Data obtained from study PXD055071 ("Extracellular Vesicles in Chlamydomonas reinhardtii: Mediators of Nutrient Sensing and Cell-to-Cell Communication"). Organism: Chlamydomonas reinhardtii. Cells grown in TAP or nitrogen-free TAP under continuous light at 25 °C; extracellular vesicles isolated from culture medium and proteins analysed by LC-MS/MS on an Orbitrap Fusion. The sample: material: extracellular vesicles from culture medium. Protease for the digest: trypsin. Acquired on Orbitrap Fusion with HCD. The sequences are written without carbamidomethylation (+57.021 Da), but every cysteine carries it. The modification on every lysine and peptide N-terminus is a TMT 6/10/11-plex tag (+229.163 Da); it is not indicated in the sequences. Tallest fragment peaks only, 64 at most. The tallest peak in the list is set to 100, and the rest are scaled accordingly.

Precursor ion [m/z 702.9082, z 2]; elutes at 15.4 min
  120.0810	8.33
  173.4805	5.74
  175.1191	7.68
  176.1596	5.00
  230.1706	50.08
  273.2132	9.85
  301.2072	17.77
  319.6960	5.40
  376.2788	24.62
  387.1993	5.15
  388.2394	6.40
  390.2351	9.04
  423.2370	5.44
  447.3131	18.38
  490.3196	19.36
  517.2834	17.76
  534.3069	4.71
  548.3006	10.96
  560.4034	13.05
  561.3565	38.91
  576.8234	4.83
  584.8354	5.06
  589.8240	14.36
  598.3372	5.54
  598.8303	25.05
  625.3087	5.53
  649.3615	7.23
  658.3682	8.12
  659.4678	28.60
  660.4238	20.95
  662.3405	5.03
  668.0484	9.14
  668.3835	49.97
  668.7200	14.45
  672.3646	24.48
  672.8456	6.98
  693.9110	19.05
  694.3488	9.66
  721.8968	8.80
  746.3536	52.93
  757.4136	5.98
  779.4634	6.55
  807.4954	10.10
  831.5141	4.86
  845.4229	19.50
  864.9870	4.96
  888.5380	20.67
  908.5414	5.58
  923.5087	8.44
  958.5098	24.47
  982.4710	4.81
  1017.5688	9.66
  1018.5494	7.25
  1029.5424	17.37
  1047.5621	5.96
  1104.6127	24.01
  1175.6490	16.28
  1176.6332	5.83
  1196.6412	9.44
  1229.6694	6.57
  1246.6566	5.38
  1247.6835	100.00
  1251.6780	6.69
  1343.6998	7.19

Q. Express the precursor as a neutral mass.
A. Neutral mass: 1403.802 Da; formula: (m/z − 1.00728) × 2.

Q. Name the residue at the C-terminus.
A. K, lysine.

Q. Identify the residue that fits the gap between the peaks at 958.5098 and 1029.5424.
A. Between the peaks lies a gap of 71.0326, matching alanine (A), for which the residue mass is 71.0371.

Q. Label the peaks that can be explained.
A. y1 at 376.28; y2 at 447.31; y3 at 560.40; y4 at 659.47; y6 at 831.51; y7 at 888.54; y8 at 1017.57; y9 at 1104.61; b1 at 301.21; b2 at 388.24; b3 at 517.28; b6 at 746.35; b7 at 845.42; b8 at 958.51; b9 at 1029.54; a1 at 273.21; prec-H2O++ at 693.91; whole tag at 230.17

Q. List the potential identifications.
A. ASEGGDVLAK
Estimated probability: 99%
Close rivals: none found